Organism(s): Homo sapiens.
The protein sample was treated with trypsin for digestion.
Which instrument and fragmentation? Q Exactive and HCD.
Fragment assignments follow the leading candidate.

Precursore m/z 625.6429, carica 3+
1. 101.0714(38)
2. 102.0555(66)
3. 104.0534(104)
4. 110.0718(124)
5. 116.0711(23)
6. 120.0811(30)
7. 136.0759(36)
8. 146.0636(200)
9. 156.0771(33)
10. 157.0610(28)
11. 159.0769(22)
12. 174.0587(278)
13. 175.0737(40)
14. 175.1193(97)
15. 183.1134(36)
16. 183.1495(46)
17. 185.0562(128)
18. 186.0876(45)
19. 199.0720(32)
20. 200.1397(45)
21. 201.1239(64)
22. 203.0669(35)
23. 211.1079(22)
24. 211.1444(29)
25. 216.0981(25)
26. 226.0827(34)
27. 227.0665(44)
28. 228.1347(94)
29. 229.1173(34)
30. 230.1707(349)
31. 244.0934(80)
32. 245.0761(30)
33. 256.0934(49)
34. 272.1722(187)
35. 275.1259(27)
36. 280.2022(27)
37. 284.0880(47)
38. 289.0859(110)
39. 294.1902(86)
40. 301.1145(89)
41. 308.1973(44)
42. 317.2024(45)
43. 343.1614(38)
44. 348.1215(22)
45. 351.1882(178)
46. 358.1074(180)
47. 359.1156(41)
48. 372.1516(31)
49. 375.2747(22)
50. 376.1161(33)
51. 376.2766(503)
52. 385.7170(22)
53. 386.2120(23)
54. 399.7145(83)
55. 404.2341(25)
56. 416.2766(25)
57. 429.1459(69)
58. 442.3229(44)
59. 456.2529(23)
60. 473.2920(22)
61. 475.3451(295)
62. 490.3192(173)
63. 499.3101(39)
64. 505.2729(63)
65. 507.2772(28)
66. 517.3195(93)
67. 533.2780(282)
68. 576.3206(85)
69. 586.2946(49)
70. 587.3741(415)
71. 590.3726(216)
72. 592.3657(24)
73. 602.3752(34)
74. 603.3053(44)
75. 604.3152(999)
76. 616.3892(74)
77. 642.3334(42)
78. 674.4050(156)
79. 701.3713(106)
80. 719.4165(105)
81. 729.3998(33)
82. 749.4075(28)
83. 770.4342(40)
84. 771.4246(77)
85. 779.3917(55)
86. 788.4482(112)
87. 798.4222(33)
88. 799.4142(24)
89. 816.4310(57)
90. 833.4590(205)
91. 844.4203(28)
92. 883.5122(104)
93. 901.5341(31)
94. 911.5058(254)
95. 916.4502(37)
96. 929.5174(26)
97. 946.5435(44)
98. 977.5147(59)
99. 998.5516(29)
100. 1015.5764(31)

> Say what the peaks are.
101.0714 → immonium Q
104.0534 → immonium M
146.0636 → a1
174.0587 → b1
216.0981 → int(SAG)
230.1707 → whole tag
289.0859 → b2
294.1902 → y3^2
301.1145 → int(GQD)
343.1614 → int(DIN)
348.1215 → a3
358.1074 → b3-H2O
372.1516 → int(AGQD)
376.1161 → b3
376.2766 → y1
386.2120 → y5-NH3^2
429.1459 → b4-H2O
473.2920 → y2-NH3
490.3192 → y2
587.3741 → y3
674.4050 → y4
770.4342 → y5-H2O
771.4246 → y5-NH3
788.4482 → y5
901.5341 → y6
998.5516 → y7-NH3
1015.5764 → y7

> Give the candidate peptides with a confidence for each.
(+42.01)-MDSAGQDINLNSPNK(+229.16) (99%)

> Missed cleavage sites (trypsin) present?
Missed sites: 0.

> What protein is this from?
Tumor protein D54 (TPD52L2, O43399), residues 1 to 15.